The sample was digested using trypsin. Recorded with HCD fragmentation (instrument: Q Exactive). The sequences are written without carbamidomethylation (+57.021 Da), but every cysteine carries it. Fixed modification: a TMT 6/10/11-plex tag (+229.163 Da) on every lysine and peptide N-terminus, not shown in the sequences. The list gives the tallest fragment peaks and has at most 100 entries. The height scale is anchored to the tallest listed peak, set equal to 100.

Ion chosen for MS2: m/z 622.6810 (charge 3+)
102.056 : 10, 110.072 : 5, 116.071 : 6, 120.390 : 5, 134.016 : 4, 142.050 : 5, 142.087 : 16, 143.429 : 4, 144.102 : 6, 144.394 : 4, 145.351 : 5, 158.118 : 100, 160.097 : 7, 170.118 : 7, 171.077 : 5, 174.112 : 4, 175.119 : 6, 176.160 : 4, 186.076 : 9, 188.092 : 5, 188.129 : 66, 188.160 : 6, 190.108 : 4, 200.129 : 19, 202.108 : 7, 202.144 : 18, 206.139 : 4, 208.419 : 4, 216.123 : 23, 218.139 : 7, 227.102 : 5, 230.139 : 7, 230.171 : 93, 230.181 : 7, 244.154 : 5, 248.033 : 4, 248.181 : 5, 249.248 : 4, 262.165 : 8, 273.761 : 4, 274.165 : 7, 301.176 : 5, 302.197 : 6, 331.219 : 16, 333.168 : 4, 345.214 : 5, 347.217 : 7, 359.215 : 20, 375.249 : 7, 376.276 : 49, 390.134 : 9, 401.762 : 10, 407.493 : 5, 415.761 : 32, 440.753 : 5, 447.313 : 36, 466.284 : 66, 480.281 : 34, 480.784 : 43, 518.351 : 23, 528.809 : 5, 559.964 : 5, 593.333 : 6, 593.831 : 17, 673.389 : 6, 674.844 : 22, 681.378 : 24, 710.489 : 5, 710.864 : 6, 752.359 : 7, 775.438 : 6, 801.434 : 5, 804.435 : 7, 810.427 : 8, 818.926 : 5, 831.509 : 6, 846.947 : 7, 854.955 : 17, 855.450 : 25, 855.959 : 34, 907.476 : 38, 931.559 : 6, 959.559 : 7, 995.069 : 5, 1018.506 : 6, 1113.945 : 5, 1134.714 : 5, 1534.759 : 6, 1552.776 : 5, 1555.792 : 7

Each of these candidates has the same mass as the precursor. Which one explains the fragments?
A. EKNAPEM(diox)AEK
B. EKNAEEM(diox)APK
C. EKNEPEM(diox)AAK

The answer is C, EKNEPEM(diox)AAK. The matched b and y ions number 3 for A, 3 for B and 13 for C.

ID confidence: highly likely
Fragment matches: 102.056 is E immonium, 230.171 is whole tag, 331.219 is a1, 359.215 is b1, 376.276 is y1, 390.134 is int(PEM(diox)), 415.761 is b3++, 447.313 is y2, 480.281 is b4++, 518.351 is y3, 528.809 is b5++, 593.333 is b6++, 674.844 is b7++, 681.378 is y4, 810.427 is y5, 907.476 is y6, 931.559 is a4, 959.559 is b4, 1018.506 is y7-H2O